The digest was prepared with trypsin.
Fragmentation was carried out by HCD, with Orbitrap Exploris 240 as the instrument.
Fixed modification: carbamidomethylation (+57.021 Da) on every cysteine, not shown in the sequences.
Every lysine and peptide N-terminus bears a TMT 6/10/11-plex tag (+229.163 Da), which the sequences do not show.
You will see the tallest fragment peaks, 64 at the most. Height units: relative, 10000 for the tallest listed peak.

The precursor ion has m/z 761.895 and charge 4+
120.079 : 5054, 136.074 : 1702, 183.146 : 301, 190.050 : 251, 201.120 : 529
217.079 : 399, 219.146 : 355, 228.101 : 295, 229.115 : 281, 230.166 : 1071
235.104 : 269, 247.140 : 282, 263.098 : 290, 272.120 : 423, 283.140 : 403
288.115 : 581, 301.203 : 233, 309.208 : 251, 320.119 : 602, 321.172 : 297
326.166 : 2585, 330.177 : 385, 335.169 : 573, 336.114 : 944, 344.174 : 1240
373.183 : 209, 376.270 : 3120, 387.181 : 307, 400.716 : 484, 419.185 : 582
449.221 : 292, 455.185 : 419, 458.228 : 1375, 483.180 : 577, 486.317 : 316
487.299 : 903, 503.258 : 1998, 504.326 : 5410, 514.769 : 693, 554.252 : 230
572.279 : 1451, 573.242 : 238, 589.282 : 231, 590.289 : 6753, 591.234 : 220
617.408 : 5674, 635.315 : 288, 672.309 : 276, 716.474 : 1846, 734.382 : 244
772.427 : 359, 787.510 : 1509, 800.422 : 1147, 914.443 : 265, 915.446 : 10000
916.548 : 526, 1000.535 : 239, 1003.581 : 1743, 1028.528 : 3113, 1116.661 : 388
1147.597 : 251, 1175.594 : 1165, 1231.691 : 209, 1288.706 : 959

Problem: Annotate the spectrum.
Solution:
y1 +K: 376.270
y2 +Q: 504.326
y3 +I: 617.408
y3(2+): 309.208
y4 +V: 716.474
y5 +A: 787.510
y6 +E: 916.548
y7 +S: 1003.581
y8 +I: 1116.661
y9 +D: 1231.691
y10 +G: 1288.706
b1 +A: 301.203
b3 +SD: 503.258
b4 +S: 590.289
b6 +PI: 800.422
b7 +D: 915.446
b8 +L: 1028.528
b9 +F: 1175.594
y2-18: 486.317
y2-17: 487.299
b4-18: 572.279
a6: 772.427
a8: 1000.535
a9: 1147.597
internal IS: 201.120
internal SE: 217.079
internal FV-28: 219.146
internal ID: 229.115
internal DF-28: 235.104
internal FV: 247.140
internal DF: 263.098
internal VGD: 272.120
internal SEA: 288.115
internal GDF: 320.119
internal PID: 326.166
internal YGD: 336.114
internal SEAV: 387.181
internal GDFV: 419.185
internal FYGD: 483.180
immonium F: 120.079
immonium Y: 136.074
whole tag: 230.166

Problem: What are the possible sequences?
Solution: ASDSPIDLFYGDFVGDISEAVIQK
Conf.: 0.99
Runners-up: none